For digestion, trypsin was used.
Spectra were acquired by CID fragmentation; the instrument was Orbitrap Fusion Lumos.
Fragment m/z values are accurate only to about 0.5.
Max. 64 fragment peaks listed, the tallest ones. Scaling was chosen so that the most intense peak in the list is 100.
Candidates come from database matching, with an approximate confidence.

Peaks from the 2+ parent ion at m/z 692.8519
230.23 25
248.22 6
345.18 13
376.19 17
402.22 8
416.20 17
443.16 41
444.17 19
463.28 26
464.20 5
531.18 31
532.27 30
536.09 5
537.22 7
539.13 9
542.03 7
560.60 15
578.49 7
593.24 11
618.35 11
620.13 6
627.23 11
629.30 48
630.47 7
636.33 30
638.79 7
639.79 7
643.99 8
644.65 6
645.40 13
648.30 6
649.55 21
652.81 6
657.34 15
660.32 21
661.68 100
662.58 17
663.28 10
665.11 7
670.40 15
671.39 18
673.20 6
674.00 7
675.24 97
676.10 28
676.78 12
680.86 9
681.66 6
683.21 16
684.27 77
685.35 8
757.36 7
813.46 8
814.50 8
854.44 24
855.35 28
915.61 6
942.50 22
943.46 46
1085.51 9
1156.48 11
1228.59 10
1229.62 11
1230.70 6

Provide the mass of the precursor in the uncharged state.
Neutral mass: 1383.689 Da; formula: (m/z − 1.00728) × 2.

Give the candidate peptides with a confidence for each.
1) [+229.1629]-ATEPQGEPGGGR | 98%

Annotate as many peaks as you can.
443.16 (y5), 629.30 (y7), 757.36 (y8), 854.44 (y9), 402.22 (b2), 531.18 (b3), 813.46 (b6), 942.50 (b7), 684.27 (precursor-18^2+), 630.47 (y7 isotope)

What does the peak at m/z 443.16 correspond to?
Peak at m/z 443.16, assigned y5: the last 5 residues (PGGGR), charge 1+.

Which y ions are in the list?
y5, y7, y8 and y9.

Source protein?
Rab11 family-interacting protein 5 (Rab11fip5, A0A0G2K1W1), residues 684 to 695.